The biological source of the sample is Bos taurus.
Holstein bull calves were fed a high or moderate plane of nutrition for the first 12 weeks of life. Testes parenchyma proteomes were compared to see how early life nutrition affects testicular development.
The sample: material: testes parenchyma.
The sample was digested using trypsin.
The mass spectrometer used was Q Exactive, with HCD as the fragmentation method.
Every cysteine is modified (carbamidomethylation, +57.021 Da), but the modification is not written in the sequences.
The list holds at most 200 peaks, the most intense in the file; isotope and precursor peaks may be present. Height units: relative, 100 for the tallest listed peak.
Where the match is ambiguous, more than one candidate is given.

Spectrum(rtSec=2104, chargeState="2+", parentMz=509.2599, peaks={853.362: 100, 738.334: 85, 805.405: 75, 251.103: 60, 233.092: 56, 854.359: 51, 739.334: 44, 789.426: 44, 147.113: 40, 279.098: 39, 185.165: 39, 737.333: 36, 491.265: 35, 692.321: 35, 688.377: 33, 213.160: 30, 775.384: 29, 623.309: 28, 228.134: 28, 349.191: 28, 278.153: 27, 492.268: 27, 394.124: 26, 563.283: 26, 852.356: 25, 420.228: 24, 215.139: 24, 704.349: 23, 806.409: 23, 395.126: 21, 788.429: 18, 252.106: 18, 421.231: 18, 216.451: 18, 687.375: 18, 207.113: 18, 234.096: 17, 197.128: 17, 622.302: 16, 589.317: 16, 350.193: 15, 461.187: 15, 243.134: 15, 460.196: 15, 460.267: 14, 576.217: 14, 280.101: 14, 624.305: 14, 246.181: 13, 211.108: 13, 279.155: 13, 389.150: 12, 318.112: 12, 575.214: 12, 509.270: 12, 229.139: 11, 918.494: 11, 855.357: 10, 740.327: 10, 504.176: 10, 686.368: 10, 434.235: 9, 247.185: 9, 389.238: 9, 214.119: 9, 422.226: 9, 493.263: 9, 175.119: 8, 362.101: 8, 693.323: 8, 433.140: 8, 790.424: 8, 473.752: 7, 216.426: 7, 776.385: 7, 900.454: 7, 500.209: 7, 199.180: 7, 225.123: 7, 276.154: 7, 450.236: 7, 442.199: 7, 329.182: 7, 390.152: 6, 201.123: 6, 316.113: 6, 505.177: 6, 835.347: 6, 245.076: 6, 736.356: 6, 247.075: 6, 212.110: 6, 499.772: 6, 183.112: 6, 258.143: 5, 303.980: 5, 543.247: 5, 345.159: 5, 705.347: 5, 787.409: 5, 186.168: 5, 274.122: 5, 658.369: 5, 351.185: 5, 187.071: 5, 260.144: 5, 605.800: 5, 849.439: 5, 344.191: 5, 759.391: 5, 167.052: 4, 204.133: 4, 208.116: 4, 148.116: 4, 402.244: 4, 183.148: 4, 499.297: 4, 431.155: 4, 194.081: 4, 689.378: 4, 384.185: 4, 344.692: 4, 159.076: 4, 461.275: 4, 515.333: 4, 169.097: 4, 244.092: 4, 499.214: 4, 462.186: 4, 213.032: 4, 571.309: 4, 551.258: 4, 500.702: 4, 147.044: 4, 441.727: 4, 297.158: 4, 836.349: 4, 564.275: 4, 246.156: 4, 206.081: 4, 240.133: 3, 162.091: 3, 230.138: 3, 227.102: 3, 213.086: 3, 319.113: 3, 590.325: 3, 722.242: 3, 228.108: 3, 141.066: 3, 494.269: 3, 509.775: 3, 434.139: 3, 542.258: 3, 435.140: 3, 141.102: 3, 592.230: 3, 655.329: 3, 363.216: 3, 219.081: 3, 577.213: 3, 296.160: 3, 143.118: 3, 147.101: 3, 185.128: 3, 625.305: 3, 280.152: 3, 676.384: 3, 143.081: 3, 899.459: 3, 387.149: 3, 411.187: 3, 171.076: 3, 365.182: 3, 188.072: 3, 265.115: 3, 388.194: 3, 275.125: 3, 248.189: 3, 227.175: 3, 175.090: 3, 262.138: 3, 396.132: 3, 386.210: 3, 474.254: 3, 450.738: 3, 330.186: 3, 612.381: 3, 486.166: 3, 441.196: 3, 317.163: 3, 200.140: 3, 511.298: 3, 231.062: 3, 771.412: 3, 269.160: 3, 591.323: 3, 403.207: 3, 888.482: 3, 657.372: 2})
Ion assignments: 147.113 = y1 +K, 276.154 = y2 +E, 389.238 = y3 +L, 460.267 = y4 +A, 589.317 = y5 +E, 704.349 = y6 +D, 775.384 = y7 +A, 388.194 = y7++, 888.482 = y8 +L, 243.134 = b2 +EL, 258.143 = y2-H2O, 571.309 = y5-H2O, 225.123 = b2-H2O, 296.160 = b3-H2O, 411.187 = b4-H2O, 215.139 = a2, 148.116 = y1 isotope, 461.275 = y4 isotope, 590.325 = y5 isotope, 591.323 = y5 2nd isotope, 705.347 = y6 isotope, 776.385 = y7 isotope
Top hit: ELADEALEK
Chance of being right: 90%
Modifications: none
Elemental formula: C43H72N10O18
Theoretical neutral mass: 1016.5026 Da
Matched intensity: 10%
Taxon: Bos taurus
Another precursor seems to contribute: YDDMAAAMK, charge 2, m/z 508.21; its peaks: 278.153 = y2, 279.098 = b2, 349.191 = y3, 394.124 = b3, 420.228 = y4, 491.265 = y5, 622.302 = y6, 737.333 = y7, 852.356 = y8